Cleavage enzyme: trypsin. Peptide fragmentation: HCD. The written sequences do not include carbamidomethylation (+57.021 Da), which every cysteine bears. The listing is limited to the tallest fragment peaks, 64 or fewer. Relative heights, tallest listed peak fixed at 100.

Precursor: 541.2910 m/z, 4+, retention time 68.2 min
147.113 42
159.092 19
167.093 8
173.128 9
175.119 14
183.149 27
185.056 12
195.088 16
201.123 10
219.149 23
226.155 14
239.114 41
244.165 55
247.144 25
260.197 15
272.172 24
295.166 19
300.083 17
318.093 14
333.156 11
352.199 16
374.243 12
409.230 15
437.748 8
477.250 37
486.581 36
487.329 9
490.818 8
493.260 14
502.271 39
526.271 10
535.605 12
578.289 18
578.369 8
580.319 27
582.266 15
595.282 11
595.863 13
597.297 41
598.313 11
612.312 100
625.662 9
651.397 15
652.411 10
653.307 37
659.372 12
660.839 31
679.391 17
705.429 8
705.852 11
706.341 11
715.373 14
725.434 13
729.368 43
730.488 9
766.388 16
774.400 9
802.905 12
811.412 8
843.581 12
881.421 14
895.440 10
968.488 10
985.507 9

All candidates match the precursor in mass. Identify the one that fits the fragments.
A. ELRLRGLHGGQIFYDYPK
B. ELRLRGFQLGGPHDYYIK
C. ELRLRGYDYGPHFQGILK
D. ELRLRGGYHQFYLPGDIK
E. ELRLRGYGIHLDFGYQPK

It's C: ELRLRGYDYGPHFQGILK. Count the b and y ions that match: 3 for A, 3 for B, 14 for C, 3 for D and 3 for E.

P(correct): 99%
Peak identities: y1 = 147.113 | y2 = 260.197 | int FQG = 333.156 | b12(3+) = 486.581 | b8-18(2+) = 493.260 | b8(2+) = 502.271 | b13(3+) = 535.605 | b14(3+) = 578.289 | y10(2+) = 580.319 | b15(3+) = 597.297 | b10(2+) = 612.312 | b5-17 = 651.397 | b11(2+) = 660.839 | y6 = 705.429 | b12(2+) = 729.368 | b13(2+) = 802.905 | b15(2+) = 895.440
Probably mixed in: DSDLAEFMR/2 at m/z 542.24, with y1 = 175.119 | b3 = 318.093 | y4 = 582.266 | y5 = 653.307 | y6 = 766.388 | y7 = 881.421